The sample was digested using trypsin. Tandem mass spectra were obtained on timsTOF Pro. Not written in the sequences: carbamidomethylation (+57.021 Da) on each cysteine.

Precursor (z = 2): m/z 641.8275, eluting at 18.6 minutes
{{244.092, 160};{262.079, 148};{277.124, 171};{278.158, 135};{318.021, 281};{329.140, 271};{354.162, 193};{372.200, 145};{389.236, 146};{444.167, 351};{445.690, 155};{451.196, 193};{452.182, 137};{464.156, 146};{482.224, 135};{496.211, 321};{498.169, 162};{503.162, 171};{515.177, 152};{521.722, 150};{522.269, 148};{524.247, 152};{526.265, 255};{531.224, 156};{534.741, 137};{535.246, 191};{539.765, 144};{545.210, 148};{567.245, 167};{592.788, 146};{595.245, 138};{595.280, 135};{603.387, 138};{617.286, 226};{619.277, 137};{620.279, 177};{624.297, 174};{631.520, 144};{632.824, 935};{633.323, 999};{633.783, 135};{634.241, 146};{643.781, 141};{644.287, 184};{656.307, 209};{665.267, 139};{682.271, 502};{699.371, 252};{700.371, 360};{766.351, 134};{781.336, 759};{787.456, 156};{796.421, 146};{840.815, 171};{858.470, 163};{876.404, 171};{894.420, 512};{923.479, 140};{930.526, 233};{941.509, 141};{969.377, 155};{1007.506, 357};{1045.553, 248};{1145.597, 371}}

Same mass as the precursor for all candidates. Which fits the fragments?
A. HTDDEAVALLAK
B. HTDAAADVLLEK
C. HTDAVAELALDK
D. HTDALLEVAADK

B (HTDAAADVLLEK). Match counts for b and y ions: 1 for A, 9 for B, 3 for C and 1 for D.

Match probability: 99%
What each peak is: 389.24 [y3] | 787.46 [y7] | 1145.60 [y11] | 496.21 [b5] | 567.25 [b6] | 682.27 [b7] | 781.34 [b8] | 894.42 [b9] | 1007.51 [b10] | 876.40 [b9-H2O] | 632.82 [precursor-H2O++] | 633.32 [precursor-NH3++] | 329.14 [internal DAAA]